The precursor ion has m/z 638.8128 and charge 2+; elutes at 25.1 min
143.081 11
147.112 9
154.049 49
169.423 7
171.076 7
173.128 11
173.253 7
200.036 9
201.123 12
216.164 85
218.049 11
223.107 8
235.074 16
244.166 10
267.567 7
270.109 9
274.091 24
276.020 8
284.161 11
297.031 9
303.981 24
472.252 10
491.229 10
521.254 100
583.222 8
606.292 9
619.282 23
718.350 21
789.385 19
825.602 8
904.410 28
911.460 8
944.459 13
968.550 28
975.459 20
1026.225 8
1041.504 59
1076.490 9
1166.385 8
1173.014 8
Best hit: LSTADAVM[Oxidation]NNPK 99%
PTMs: oxidation on M8; Elemental formula: C52H89N15O20S; Calculated mass: 1275.6129 Da; Mass error: -1.5 ppm; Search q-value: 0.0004; Organism: Bos taurus; Precursor neutral mass: 1275.611 Da
Peaks accounted for: 147.112 y1, 173.128 a2, 201.123 b2, 244.166 y2, 284.161 b3-H2O, 472.252 y4, 619.282 y5, 718.350 y6, 789.385 y7, 904.410 y8, 975.459 y9, 1076.490 y10

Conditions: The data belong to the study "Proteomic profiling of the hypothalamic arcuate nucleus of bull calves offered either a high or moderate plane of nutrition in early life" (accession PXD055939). The biological material was derived from Bos taurus. The study asks how a high versus moderate plane of nutrition from 2 to 12 weeks of age affects the proteome of the hypothalamic arcuate nucleus in dairy bull calves, in the context of earlier reproductive development. Arcuate nucleus tissue was collected at 12 weeks of age from calves in both diet groups and analysed by label-free proteomics, alongside miRNA and mRNA sequencing. Sample conditions: material: hypothalamic arcuate nucleus. The digestion used trypsin. Fragment spectra were generated by HCD and measured on Q Exactive HF.